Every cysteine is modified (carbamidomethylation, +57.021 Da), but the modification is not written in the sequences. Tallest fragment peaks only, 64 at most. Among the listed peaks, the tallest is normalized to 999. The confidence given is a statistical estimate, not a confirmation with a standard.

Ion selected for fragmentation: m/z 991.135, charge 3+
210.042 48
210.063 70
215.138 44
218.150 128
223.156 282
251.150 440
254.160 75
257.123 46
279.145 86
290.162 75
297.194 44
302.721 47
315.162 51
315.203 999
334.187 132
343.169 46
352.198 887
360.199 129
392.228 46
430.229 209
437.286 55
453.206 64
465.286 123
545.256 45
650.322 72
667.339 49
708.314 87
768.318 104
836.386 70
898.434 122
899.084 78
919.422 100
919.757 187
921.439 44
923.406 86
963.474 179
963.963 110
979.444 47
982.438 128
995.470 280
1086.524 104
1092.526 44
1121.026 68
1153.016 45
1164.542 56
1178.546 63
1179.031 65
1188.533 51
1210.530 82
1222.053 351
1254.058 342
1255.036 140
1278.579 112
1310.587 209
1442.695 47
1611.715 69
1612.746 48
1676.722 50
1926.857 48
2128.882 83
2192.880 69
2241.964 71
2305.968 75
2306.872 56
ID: TIHLSDAEDVRPM(+15.99)LQYYSQYDDPAK
Confidence: almost certain
Runners-up: n/a
Matched intensity: 69%
Bonds covered: 13 of 24
Source protein: Mitochondrial import inner membrane translocase subunit TIM50 (scpl-4, Q22647)
Taxon: Caenorhabditis elegans
Stretches of unproven order: T1-I2, A7-D9, V10-Y17, A24-K25
Annotation:
215.14  b2
218.15  y2
223.16  int(IH-CO)
251.15  int(IH)
254.16  int(RP)
297.19  y3-H2O
315.20  y3
334.19  b3-H2O
352.20  b3
430.23  y4
437.29  a4
453.21  y8-H2O++
465.29  b4
545.26  y5
667.34  b6
708.31  y6
836.39  y7
919.76  y23+++
923.41  y8
963.47  y16-CH4SO++
982.44  b9
995.47  y16++
1121.03  y19-CH4SO++
1153.02  y19++
1210.53  y20++
1222.05  y21-CH4SO++
1254.06  y21++
1310.59  y22++

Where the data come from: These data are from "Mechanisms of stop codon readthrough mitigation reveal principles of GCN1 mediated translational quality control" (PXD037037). Organisms in this study: Caenorhabditis elegans and Homo sapiens. The protease used was trypsin. Data were collected with HCD fragmentation on Q Exactive HF.